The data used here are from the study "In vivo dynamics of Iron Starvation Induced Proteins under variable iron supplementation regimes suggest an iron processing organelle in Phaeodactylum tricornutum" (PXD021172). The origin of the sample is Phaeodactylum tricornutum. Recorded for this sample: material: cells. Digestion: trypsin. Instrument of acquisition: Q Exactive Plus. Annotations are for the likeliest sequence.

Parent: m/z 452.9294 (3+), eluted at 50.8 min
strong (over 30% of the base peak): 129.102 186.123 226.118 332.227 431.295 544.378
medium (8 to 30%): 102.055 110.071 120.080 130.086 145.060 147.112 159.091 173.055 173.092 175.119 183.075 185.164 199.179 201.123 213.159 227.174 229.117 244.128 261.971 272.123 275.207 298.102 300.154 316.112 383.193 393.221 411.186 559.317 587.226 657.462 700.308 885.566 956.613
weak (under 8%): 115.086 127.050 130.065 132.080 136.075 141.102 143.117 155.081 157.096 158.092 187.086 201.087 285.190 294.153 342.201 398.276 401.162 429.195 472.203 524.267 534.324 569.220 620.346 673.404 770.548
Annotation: imm(E) (102.055); y1-H2O (129.102); y1-NH3 (130.086); a2 (145.060); y1 (147.112); b2 (173.055); a3 (244.128); b3 (272.123); y2 (275.207); VGK internal (285.190); EAD-H2O internal (298.102); VEA internal (300.154); EAD internal (316.112); y3 (332.227); DLI internal (342.201); LVGK internal (398.276); b4 (401.162); EADL internal (429.195); y4 (431.295); b5 (472.203); y10-H2O++ (534.324); y5 (544.378); b6-H2O (569.220); b6 (587.226); y6 (657.462); b7 (700.308); y7 (770.548); y8 (885.566); y9 (956.613)
Match: N[Deamidated]GVEADLILVGKK, probability 0.98
PTMs: deamidation on N1 | Molecular formula: C60H105N15O20 | Monoisotopic mass: 1355.7660 Da | Precursor error: +0.2 ppm | Cleavages seen: 11 of 12 | Source protein: ATP synthase gamma chain, chloroplastic (ATPC, Q41075) | Residues: 166-178 | Measured neutral mass: 1355.766 Da | Stretches of unproven order: N1-G2